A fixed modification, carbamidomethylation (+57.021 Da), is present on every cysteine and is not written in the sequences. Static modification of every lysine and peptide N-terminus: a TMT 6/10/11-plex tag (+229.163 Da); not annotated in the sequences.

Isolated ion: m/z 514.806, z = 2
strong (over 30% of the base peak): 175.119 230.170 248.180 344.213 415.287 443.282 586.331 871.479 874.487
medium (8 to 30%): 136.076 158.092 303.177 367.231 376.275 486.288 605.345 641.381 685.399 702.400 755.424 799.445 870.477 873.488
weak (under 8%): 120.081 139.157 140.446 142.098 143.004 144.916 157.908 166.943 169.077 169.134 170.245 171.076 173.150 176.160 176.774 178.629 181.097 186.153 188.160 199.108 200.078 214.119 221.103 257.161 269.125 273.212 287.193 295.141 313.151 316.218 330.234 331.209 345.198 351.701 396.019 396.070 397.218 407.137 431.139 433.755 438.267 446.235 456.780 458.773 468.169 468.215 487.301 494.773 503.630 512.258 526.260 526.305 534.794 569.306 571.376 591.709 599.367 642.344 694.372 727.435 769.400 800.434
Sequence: NVPTNVR
Confidence in the match: 0.90
PTMs: only the fixed ones | Chemical formula: C41[13C]4H78N13[15N]O13 | Calculated monoisotopic mass: 1027.5977 Da | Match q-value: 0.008 | Protein: Ankyrin repeat and KH domain-containing protein 1 (ANKHD1, Q8IWZ3) | Protein's organism: Homo sapiens | Neutral mass: 1027.597 Da
Peak labels: 175.119: y1; 586.331: y5; 685.399: y6; 344.213: b1; 443.282: b2; 641.381: b4; 755.424: b5; 158.092: y1-NH3; 257.161: y2-NH3; 569.306: y5-NH3; 316.218: a1; 415.287: a2; 727.435: a5; 295.141: internal PTN-H2O; 313.151: internal PTN; 230.170: intact tag

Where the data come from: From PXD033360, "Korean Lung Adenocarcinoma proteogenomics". Taxon: Homo sapiens. Recorded for this sample: material: lung tissue; clinical group: never-smoker lung adenocarcinoma without EGFR or ALK alteration; extract: tryptic peptides, high-pH reversed-phase fraction, global proteome; fraction: 9. Digestion protease: trypsin. The mass spectrometer used was Q Exactive, with HCD as the fragmentation method.